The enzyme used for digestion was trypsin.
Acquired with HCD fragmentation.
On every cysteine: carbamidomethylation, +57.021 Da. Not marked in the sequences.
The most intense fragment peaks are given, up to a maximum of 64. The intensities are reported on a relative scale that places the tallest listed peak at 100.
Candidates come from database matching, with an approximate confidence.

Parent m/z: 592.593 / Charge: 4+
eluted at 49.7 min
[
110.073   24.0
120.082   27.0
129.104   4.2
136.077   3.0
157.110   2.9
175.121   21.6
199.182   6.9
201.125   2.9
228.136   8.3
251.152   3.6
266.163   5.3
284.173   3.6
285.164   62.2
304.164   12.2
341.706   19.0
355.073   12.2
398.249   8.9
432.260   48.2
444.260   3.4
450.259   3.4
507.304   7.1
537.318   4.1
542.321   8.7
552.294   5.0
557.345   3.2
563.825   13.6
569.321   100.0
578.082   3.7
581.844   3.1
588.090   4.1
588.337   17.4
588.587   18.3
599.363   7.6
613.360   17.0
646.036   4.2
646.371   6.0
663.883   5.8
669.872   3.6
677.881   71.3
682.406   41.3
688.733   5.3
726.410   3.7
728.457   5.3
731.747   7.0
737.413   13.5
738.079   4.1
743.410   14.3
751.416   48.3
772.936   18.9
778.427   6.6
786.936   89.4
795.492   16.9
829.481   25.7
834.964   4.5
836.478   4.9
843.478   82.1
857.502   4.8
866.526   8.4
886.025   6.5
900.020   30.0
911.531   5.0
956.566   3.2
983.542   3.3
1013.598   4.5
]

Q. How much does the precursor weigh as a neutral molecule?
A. Taking the proton mass 1.00728 off the m/z and then multiplying by 4 gives 2366.343 Da.

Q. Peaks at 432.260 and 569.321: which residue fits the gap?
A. A gap of 137.061 fits histidine (H), residue mass 137.059.

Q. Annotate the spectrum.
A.
m/z 175.121: y1+ +R
m/z 304.164: y2+ +E
m/z 432.260: y3+ +K
m/z 569.321: y4+ +H
m/z 285.164: y4++
m/z 682.406: y5+ +I
m/z 341.706: y5++
m/z 795.492: y6+ +L
m/z 398.249: y6++
m/z 866.526: y7+ +A
m/z 1013.598: y8+ +F
m/z 507.304: y8++
m/z 542.321: y13+++
m/z 444.260: b4+
m/z 557.345: b5+ +I
m/z 743.410: b7+ +AD
m/z 450.259: b8++ +R
m/z 563.825: b10++ +LN
m/z 613.360: b11++ +V
m/z 677.881: b12++ +E
m/z 751.416: b13++ +F
m/z 786.936: b14++ +A
m/z 843.478: b15++ +L
m/z 900.020: b16++ +I
m/z 646.036: b17+++ +H
m/z 688.733: b18+++ +K
m/z 731.747: b19+++ +E
m/z 157.110: y1-H2O+
m/z 552.294: y4-NH3+
m/z 669.872: y11-NH3++
m/z 726.410: y12-NH3++
m/z 778.427: b14-NH3++
m/z 834.964: b15-NH3++
m/z 588.090: prec-H2O++++
m/z 588.337: prec-NH3++++
m/z 201.125: int(VT)
m/z 228.136: int(LN)
m/z 251.152: int(IH)
m/z 266.163: int(HK)
m/z 110.073: imm(H)
m/z 120.082: imm(F)
m/z 588.587: prec-NH3++++ M+1
m/z 646.371: b17+++ M+1

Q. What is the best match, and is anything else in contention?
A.
#1 RVTSIADRLNVEFALIHKER: 99%

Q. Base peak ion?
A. m/z 569.321 is labelled y4+, which refers to the last 4 residues (HKER), charge 1+.